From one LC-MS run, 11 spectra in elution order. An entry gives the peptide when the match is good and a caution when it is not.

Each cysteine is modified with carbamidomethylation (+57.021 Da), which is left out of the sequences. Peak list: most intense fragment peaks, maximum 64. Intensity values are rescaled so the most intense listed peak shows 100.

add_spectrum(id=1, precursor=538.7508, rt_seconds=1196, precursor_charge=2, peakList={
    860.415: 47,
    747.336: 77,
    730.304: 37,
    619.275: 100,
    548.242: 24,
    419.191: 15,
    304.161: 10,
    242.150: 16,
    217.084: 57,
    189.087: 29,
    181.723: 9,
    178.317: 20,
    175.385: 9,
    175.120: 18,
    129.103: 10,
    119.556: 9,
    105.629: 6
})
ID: SEIQAEQ[Deamidated]DR 95%
Formula: C42H69N13O20
Calculated mass: 1075.4782 Da
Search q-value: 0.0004
Organism: Homo sapiens
Order taken from the database: S1-E2, Q7-D8
Explained peaks: y1 at 175.120 | y3 at 419.191 | y4 at 548.242 | y5 at 619.275 | y6 at 747.336 | y7 at 860.415 | b2 at 217.084 | y6-NH3 at 730.304 | a2 at 189.087 | int IQ at 242.150

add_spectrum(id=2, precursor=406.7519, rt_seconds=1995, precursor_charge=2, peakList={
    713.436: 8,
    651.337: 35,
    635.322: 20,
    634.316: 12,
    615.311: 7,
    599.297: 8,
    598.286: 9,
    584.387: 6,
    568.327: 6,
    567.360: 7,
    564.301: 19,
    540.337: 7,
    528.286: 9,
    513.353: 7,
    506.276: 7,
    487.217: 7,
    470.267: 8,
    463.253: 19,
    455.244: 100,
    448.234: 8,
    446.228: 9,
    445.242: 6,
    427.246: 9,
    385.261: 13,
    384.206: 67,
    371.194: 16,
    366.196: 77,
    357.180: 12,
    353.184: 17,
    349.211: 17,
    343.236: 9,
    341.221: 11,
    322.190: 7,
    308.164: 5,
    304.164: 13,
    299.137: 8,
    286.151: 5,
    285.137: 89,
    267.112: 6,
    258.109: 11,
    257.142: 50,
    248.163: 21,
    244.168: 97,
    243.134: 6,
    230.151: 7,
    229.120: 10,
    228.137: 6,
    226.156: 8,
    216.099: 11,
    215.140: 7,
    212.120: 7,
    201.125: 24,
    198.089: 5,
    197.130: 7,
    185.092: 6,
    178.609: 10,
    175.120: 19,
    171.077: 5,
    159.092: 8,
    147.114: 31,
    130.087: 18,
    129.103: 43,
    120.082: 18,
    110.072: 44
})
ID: VQ[Deamidated]QLVPK 98%
Formula: C37H65N9O11
Calculated mass: 811.4804 Da
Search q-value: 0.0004
Organism: Homo sapiens
Order taken from the database: V1-Q2
Explained peaks: y1 at 147.114 | y2 at 244.168 | y3 at 343.236 | y5 at 584.387 | b2 at 229.120 | b3 at 357.180 | b4 at 470.267 | y1-H2O at 129.103 | y1-NH3 at 130.087 | y2-H2O at 226.156 | y5-NH3 at 567.360 | a2 at 201.125

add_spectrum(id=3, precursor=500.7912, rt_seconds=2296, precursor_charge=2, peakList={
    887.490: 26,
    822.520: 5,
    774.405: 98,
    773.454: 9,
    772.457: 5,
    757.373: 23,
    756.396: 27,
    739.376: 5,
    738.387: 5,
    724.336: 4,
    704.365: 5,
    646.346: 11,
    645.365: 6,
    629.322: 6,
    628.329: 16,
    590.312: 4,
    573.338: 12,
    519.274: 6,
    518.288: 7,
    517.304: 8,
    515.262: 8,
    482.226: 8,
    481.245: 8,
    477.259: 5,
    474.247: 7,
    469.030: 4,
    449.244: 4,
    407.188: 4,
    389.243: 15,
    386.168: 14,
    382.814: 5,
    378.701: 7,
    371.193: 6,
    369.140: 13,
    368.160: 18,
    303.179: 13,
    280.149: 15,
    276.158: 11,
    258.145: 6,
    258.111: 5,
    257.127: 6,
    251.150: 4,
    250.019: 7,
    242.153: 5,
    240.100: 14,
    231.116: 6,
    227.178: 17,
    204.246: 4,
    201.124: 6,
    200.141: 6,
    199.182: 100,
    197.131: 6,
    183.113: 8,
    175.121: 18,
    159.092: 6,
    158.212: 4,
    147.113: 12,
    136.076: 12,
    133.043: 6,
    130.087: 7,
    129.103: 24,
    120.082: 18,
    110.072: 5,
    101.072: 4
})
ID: LIQQQ[Deamidated]LEK 70%; LIQQ[Deamidated]QLEK 20%; LIQ[Deamidated]QQLEK 10%
The peaks do not settle the modification site.
Organism: Homo sapiens
Explained peaks, taking the likeliest candidate: y1 at 147.113 | y2 at 276.158 | y3 at 389.243 | y4 at 518.288 | y5 at 646.346 | y6 at 774.405 | y7 at 887.490 | b2 at 227.178 | y1-H2O at 129.103 | y1-NH3 at 130.087 | y2-H2O at 258.145 | y5-H2O at 628.329 | y5-NH3 at 629.322 | y6-H2O at 756.396 | y6-NH3 at 757.373 | y6-H2O^2+ at 378.701 | a2 at 199.182 | int IQ at 242.153 | int QQ at 257.127 | int QQ[Deamidated] at 258.111 | int QQ[Deamidated]L at 371.193 | int QQQ[Deamidated] at 386.168 | imm Q at 101.072

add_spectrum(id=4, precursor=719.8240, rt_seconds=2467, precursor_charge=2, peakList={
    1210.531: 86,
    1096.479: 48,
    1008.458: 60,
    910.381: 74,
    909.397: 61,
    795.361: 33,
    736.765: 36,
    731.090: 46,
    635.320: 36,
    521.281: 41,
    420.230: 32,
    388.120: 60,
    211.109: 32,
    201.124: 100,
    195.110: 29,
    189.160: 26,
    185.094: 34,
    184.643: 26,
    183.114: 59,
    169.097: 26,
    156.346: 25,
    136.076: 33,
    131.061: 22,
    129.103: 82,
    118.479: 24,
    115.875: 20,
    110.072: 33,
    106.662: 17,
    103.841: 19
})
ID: EVN[Deamidated]SVNCNTSWK 70%; EVNSVN[Deamidated]CNTSWK 15%
The peaks do not settle the modification site.
Explained peaks, taking the likeliest candidate: y3 at 420.230 | y4 at 521.281 | y5 at 635.320 | y6 at 795.361 | y7 at 909.397 | y8 at 1008.458 | y10 at 1210.531 | y1-H2O at 129.103 | b2-H2O at 211.109 | a2 at 201.124

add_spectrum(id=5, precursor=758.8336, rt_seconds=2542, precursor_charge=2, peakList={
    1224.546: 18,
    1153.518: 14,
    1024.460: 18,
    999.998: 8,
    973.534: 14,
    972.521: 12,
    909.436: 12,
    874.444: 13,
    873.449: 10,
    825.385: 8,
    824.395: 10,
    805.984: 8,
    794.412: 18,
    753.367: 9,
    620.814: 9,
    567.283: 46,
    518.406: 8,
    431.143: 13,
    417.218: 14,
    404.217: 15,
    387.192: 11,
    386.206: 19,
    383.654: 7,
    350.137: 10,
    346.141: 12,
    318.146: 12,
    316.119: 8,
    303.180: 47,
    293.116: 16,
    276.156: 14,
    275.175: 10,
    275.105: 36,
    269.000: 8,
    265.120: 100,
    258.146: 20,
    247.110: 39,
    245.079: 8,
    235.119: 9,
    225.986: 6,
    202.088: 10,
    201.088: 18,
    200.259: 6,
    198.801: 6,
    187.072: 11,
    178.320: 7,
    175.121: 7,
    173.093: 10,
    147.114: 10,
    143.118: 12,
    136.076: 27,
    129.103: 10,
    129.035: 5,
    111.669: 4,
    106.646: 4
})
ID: EYAEDDNIYQQ[Deamidated]K 80%; EYAEDDNIYQ[Deamidated]QK 20%
The peaks do not settle the modification site.
Organism: Homo sapiens
Explained peaks, taking the likeliest candidate: y1 at 147.114 | y2 at 276.156 | y3 at 404.217 | y4 at 567.283 | y6 at 794.412 | y7 at 909.436 | y8 at 1024.460 | y9 at 1153.518 | y10 at 1224.546 | b2 at 293.116 | y1-H2O at 129.103 | y2-H2O at 258.146 | y3-H2O at 386.206 | y3-NH3 at 387.192 | b2-H2O at 275.105 | b3-H2O at 346.141 | a2 at 265.120 | int AE-CO at 173.093 | int AE at 201.088 | int ED at 245.079 | int AED at 316.119 | int AEDD at 431.143 | imm Y at 136.076

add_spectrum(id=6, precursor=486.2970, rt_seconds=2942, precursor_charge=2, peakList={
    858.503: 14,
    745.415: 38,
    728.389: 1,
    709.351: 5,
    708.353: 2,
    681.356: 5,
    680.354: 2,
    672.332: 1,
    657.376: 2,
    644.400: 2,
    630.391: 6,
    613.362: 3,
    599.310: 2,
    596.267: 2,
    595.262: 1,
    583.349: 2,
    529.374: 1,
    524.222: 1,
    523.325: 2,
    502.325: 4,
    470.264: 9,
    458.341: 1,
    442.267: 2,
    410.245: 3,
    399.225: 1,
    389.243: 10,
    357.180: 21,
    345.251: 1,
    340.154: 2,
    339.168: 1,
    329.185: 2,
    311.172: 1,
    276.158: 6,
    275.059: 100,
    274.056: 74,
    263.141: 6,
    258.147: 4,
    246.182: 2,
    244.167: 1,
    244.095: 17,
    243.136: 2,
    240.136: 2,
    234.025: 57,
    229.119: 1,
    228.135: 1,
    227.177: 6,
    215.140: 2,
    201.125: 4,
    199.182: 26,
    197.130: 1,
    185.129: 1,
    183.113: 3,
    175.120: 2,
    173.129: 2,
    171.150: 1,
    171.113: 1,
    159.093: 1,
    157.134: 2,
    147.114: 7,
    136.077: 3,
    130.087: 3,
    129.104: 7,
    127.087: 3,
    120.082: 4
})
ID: LDLQILEK 90%
Formula: C44H78N10O14
Calculated mass: 970.5699 Da
Order taken from the database: none
Explained peaks: y1 at 147.114 | y2 at 276.158 | y3 at 389.243 | y4 at 502.325 | y5 at 630.391 | y7 at 858.503 | b2 at 229.119 | b4 at 470.264 | b5 at 583.349 | y1-H2O at 129.104 | y1-NH3 at 130.087 | y2-H2O at 258.147 | y5-NH3 at 613.362 | a2 at 201.125 | a4 at 442.267

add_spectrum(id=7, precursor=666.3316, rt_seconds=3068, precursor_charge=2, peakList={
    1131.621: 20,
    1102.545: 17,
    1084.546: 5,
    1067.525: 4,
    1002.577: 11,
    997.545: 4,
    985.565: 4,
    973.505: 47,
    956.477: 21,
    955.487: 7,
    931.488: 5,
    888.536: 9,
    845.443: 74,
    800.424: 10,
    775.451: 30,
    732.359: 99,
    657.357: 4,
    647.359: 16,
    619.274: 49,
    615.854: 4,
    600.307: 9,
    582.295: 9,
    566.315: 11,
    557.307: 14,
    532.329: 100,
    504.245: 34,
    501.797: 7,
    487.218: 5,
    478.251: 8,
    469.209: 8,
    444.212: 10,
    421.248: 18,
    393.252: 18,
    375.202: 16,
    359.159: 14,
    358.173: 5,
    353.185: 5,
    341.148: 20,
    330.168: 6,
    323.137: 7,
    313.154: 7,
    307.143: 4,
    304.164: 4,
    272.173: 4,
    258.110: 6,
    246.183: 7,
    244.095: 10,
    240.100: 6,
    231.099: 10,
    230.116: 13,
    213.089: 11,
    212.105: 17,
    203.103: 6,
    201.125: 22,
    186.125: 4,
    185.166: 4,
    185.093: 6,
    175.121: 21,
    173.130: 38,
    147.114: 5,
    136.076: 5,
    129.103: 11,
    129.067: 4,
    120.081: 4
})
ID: GATQ[Deamidated]QILDEAER 99%
Formula: C54H90N16O23
Calculated mass: 1330.6365 Da
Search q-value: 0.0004
Organism: Homo sapiens
Order taken from the database: G1-A2
Explained peaks: y1 at 175.121 | y2 at 304.164 | y3 at 375.202 | y4 at 504.245 | y5 at 619.274 | y6 at 732.359 | y7 at 845.443 | y8 at 973.505 | y9 at 1102.545 | b2 at 129.067 | b3 at 230.116 | b4 at 359.159 | b5 at 487.218 | b6 at 600.307 | y3-NH3 at 358.173 | y8-H2O at 955.487 | y8-NH3 at 956.477 | y8-H2O^2+ at 478.251 | y9-H2O at 1084.546 | b3-H2O at 212.105 | b4-H2O at 341.148 | b5-H2O at 469.209 | b6-H2O at 582.295 | int TQ[Deamidated]-CO at 203.103 | int TQ[Deamidated]-H2O at 213.089 | int TQ[Deamidated] at 231.099 | int Q[Deamidated]Q at 258.110

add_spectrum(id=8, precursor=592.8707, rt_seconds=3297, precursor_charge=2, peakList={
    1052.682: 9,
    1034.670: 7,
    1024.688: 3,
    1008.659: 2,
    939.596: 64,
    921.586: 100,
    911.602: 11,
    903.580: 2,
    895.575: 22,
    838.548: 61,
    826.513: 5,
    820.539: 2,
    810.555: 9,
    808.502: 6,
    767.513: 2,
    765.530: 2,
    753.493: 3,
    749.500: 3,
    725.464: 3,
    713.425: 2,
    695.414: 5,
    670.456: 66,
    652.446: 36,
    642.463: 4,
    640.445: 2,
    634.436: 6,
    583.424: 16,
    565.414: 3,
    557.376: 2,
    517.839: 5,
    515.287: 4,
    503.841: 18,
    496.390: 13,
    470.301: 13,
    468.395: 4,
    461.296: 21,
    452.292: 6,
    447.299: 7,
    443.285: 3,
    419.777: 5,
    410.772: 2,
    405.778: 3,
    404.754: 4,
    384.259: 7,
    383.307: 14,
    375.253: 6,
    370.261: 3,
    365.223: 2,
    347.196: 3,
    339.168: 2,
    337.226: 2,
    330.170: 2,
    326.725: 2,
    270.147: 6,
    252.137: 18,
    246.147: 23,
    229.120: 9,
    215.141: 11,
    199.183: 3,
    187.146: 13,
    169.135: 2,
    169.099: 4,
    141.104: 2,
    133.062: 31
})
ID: no reliable match

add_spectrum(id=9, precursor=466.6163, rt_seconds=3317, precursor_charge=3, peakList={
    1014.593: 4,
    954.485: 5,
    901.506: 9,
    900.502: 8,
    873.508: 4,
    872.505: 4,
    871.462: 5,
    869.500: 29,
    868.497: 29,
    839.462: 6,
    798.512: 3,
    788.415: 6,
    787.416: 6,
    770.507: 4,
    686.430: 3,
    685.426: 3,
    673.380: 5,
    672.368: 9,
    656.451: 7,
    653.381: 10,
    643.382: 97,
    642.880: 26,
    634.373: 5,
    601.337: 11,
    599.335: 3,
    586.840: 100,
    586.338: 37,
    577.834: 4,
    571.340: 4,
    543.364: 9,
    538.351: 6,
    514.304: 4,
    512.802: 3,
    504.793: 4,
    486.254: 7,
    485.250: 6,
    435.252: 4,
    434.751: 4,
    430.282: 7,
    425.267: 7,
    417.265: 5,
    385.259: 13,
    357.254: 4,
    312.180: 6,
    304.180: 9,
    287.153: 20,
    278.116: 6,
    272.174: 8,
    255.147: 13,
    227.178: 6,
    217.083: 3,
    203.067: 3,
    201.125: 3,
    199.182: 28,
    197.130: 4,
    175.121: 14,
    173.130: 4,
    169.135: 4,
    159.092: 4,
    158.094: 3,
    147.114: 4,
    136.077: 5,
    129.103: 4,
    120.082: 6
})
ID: ILFRPVASQ[Deamidated]LPR 99%
Formula: C65H108N18O16
Calculated mass: 1396.8191 Da
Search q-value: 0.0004
Organism: Homo sapiens
Order taken from the database: P5-V6
Explained peaks: y1 at 175.121 | y2 at 272.174 | y3 at 385.259 | y4 at 514.304 | y5 at 601.337 | y6 at 672.368 | y8 at 868.497 | y8^2+ at 434.751 | y9^2+ at 512.802 | y10^2+ at 586.338 | y11^2+ at 642.880 | b2 at 227.178 | y1-NH3 at 158.094 | y2-NH3 at 255.147 | y11-NH3^2+ at 634.373 | a2 at 199.182 | int LFR at 417.265 | imm F at 120.082 | y8^2+ iso1 at 435.252 | y8 iso1 at 869.500

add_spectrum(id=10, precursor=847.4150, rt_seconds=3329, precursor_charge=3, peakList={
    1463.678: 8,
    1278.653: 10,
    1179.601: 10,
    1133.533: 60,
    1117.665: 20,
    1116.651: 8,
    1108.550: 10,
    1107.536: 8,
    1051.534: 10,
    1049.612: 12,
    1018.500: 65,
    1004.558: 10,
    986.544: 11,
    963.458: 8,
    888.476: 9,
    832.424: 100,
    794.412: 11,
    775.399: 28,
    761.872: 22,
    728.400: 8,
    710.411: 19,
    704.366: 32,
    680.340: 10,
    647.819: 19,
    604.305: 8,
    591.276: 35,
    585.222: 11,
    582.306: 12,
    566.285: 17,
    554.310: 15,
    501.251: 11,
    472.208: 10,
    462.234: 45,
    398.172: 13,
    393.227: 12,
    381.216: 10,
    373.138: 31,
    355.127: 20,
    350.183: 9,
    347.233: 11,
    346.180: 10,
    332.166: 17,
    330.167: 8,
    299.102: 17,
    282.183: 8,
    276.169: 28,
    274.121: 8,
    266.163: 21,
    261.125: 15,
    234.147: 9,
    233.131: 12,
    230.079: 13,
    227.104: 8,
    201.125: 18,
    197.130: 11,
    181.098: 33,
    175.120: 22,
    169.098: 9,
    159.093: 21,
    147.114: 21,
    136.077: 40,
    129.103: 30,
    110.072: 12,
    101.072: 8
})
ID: YPALHKPEN[Deamidated]QDIDWGALEGETR 85%; YPALHKPENQ[Deamidated]DIDWGALEGETR 10%
The peaks do not settle the modification site.
Formula: C112H166N30O38
Calculated mass: 2539.1979 Da
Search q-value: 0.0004
Organism: Homo sapiens
Order taken from the database: Y1-P2, L4-H5, P7-N9, G19-E20
Explained peaks, taking the likeliest candidate: y1 at 175.120 | y2 at 276.169 | y4 at 462.234 | y5 at 591.276 | y6 at 704.366 | y7 at 775.399 | y8 at 832.424 | y9 at 1018.500 | y10 at 1133.533 | b2 at 261.125 | b3 at 332.166 | b5 at 582.306 | b6 at 710.411 | b9 at 1051.534 | b10 at 1179.601 | b11^2+ at 647.819 | b13^2+ at 761.872 | y9-NH3^2+ at 501.251 | a2 at 233.131 | a5 at 554.310 | int PA at 169.098 | int PE at 227.104 | int HK at 266.163 | int PAL at 282.183 | int EN[Deamidated]Q-H2O at 355.127 | int EN[Deamidated]Q at 373.138 | int N[Deamidated]QDI at 472.208 | int PEN[Deamidated]QD at 585.222 | imm Q at 101.072 | imm H at 110.072 | imm Y at 136.077 | imm W at 159.093

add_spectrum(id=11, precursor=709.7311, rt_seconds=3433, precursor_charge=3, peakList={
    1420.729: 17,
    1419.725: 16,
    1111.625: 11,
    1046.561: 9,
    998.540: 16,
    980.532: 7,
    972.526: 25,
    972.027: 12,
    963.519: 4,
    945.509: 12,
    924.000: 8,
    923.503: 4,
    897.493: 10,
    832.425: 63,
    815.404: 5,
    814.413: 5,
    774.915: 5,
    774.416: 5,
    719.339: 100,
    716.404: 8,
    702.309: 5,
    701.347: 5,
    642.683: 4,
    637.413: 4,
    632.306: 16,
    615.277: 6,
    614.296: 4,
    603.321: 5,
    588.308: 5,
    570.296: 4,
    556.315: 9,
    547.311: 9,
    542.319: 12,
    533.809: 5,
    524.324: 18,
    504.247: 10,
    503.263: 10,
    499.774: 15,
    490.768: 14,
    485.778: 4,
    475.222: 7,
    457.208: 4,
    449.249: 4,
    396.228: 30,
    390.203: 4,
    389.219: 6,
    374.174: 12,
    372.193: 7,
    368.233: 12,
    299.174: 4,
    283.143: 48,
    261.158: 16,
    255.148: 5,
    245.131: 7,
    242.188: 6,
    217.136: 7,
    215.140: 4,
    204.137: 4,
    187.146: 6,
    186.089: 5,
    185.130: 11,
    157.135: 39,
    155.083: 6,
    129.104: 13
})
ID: ALPGQLKPFETLLSQN[Deamidated]QGGK 45%; ALPGQLKPFETLLSQNQ[Deamidated]GGK 30%; ALPGQLKPFETLLSQ[Deamidated]NQGGK 15%
The peaks do not settle the modification site.
Organism: Homo sapiens
Explained peaks, taking the likeliest candidate: y2 at 204.137 | y3 at 261.158 | y4 at 389.219 | y5 at 504.247 | y6 at 632.306 | y7 at 719.339 | y8 at 832.425 | y9 at 945.509 | y10 at 1046.561 | y11^2+ at 588.308 | y13 at 1419.725 | y14^2+ at 774.416 | y17^2+ at 923.503 | y18^2+ at 972.027 | b2 at 185.130 | y1-H2O at 129.104 | y4-NH3 at 372.193 | y6-NH3 at 615.277 | y7-NH3 at 702.309 | y8-H2O at 814.413 | y8-NH3 at 815.404 | y18-NH3^2+ at 963.519 | a2 at 157.135 | int PG at 155.083 | int GQ at 186.089 | int TL-CO at 187.146 | int TL at 215.140 | int PF-CO at 217.136 | int LK at 242.188 | int PF at 245.131 | int PGQ at 283.143 | int GQL at 299.174 | int PFE at 374.174 | int LPGQ at 396.228 | int PFET at 475.222 | int PGQLK at 524.324 | y14^2+ iso1 at 774.915 | y17^2+ iso1 at 924.000 | y18^2+ iso1 at 972.526 | y13 iso1 at 1420.729

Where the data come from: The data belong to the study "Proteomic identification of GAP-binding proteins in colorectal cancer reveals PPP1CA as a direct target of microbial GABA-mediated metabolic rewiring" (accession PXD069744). The sample material stems from Homo sapiens. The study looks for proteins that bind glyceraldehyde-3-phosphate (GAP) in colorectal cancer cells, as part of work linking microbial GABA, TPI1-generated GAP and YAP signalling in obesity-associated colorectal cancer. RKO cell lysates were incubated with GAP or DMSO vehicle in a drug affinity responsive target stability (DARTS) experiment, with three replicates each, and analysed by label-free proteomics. Conditions of this sample: strain: RKO; material: cell lysate; health: colorectal cancer; treatment: glyceraldehyde 3-phosphate. Protein cleavage by trypsin. Spectra from Orbitrap Fusion Lumos, fragmentation method HCD.